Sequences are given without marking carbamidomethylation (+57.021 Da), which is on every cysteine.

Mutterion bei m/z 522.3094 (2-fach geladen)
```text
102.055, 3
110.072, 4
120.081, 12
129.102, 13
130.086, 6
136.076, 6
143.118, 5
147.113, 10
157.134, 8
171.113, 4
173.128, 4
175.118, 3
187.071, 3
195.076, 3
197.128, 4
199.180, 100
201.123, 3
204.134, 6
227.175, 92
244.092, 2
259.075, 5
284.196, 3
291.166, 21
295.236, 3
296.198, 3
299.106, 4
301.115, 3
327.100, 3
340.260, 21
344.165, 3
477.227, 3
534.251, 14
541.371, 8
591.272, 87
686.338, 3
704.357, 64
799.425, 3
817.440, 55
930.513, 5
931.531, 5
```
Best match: LLLLGGGESGK
Chance of being right: 99%
Mods: none
Elemental formula: C46H82N12O15
Precursor error: +1.9 ppm
Intensity explained: 86%
Cleavages seen: 8 of 10
From protein: Guanine nucleotide-binding protein G(o) subunit alpha (gnao1b, Q6P967)
Protein's organism: Danio rerio
What each peak is: Imm-E = 102.055, y1-H2O = 129.102, y1-NH3 = 130.086, LG-CO internal = 143.118, y1 = 147.113, LG internal = 171.113, GE internal = 187.071, a2 = 199.180, y2 = 204.134, b2 = 227.175, GGE internal = 244.092, LLG internal = 284.196, y3 = 291.166, GGGE internal = 301.115, b3 = 340.260, y8-NH3++ = 344.165, y5 = 477.227, y6 = 534.251, y7 = 591.272, y8 = 704.357, y9-H2O = 799.425, y9 = 817.440

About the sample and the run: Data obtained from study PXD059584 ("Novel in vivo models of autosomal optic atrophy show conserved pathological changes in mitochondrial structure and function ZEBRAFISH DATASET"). Sample origin: Danio rerio. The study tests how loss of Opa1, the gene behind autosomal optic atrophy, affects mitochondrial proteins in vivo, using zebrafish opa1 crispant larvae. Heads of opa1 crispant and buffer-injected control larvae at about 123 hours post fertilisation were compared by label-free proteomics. 25 larval heads lysed in LYSE buffer with beads and sonication; iST kit (PreOmics) digestion; C18 nano-LC (Ultimate 3000 RSLCnano) on Q Exactive, HCD; MaxQuant label-free quantification. Sample details: material: larval heads. Protein cleavage by trypsin. MS/MS acquired on Q Exactive. Processing: isotope clusters collapsed and converted to charge 1; other peaks left as measured.